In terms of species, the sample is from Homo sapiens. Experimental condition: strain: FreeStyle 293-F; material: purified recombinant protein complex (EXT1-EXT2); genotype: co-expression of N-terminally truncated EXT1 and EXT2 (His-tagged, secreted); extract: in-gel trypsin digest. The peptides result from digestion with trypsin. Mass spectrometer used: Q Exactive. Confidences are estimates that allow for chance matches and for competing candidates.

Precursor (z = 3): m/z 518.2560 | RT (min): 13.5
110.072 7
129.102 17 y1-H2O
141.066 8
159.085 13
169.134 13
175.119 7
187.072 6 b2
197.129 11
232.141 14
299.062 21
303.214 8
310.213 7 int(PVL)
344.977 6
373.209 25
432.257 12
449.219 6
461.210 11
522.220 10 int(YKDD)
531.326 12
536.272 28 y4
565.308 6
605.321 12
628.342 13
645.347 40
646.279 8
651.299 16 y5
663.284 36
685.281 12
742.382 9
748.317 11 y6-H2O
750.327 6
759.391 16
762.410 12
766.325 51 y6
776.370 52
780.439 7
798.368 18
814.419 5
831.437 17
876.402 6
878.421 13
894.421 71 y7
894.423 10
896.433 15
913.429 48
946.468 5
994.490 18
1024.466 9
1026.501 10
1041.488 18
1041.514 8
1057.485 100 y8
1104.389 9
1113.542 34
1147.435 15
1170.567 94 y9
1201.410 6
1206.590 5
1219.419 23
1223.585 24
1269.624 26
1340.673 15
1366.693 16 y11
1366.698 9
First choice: ADPVLYKDDFP(ox)EK (30%)